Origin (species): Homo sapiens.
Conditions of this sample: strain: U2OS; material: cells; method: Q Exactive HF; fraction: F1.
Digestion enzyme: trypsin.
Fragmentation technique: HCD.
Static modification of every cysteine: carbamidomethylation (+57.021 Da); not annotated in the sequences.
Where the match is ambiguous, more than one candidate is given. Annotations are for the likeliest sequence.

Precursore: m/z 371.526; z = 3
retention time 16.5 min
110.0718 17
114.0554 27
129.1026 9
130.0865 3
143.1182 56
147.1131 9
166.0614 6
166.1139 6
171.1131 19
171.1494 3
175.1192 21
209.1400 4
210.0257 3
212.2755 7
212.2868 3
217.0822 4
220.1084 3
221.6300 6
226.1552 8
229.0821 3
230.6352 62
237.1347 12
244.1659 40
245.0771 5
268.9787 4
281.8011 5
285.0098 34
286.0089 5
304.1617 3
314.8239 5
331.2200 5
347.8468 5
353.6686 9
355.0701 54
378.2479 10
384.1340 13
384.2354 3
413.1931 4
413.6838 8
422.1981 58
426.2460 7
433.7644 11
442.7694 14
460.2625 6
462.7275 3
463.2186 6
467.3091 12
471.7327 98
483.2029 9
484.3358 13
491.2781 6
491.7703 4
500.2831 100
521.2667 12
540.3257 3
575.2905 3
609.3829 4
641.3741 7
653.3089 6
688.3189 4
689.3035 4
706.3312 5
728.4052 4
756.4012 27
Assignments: 110.0718 immonium H; 143.1182 a(2); 166.1139 y(2)(2+); 171.1131 b(2); 175.1192 y(1); 209.1400 internal VH-CO; 217.0822 internal DE-CO; 221.6300 y(3)-H2O(2+); 230.6352 y(3)(2+); 237.1347 internal VH; 245.0771 internal DE; 281.8011 y(6)(3+); 314.8239 y(7)(3+); 331.2200 y(2); 347.8468 y(8)(3+); 353.6686 y(5)(2+); 384.1340 internal HMD; 413.1931 y(6)-H2O(2+); 413.6838 y(6)-NH3(2+); 422.1981 y(6)(2+); 460.2625 y(3); 462.7275 y(7)-H2O(2+); 463.2186 y(7)-NH3(2+); 471.7327 y(7)(2+); 483.2029 internal VHMD; 521.2667 y(8)(2+); 575.2905 y(4); 653.3089 b(6); 688.3189 y(5)-H2O; 689.3035 y(5)-NH3; 706.3312 y(5)
Peptide: AVVHMDERR (0.99)
PTMs: none
Matched intensity: 52%
From protein: ATP-dependent DNA/RNA helicase DHX36 (DHX36, Q9H2U1)
Position in protein: 83-91
Neutral mass: 1111.556 Da
Residues whose order the peaks leave open: none